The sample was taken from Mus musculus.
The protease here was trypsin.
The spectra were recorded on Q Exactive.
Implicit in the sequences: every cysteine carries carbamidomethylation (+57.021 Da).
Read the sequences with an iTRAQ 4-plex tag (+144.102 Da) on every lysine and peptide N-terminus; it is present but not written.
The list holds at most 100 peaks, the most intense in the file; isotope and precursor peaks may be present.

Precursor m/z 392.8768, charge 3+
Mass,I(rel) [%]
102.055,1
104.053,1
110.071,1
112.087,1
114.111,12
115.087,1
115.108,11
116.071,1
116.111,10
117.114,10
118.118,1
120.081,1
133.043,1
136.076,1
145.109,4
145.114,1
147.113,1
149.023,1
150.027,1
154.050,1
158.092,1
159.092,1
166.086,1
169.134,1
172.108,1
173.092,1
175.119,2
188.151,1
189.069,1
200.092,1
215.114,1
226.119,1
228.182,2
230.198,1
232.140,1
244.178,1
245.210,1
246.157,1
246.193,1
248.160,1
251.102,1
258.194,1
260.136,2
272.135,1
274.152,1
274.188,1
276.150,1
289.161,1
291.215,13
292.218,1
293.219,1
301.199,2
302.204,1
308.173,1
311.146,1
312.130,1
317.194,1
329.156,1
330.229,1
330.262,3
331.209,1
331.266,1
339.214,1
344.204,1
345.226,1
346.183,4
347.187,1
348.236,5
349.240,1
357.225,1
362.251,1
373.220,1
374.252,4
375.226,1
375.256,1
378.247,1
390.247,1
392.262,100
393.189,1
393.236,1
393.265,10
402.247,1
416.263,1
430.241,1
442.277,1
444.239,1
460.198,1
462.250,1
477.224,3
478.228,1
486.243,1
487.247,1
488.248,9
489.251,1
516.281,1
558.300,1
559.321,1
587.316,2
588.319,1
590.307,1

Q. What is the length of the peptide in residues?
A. A total of 10 residues.

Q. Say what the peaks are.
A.
- 175.119: y1+
- 232.140: y2+
- 289.161: y3+
- 346.183: y4+
- 477.224: y5+
- 590.307: y6+
- 260.136: b1+
- 373.220: b2+
- 488.248: b3+
- 587.316: b4+
- 158.092: y1-NH3+
- 215.114: y2-NH3+
- 272.135: y3-NH3+
- 329.156: y4-NH3+
- 460.198: y5-NH3+
- 345.226: a2+
- 559.321: a4+
- 104.053: Imm-M
- 112.087: Imm-R-NH3
- 145.109: cleaved tag
- 114.111: reporter ion
- 115.108: reporter ion
- 116.111: reporter ion
- 117.114: reporter ion
- 118.118: reporter ion isotope
- 347.187: y4+ isotope
- 478.228: y5+ isotope
- 489.251: b3+ isotope
- 588.319: b4+ isotope

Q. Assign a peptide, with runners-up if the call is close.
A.
1) DIDVIMGGGR | firm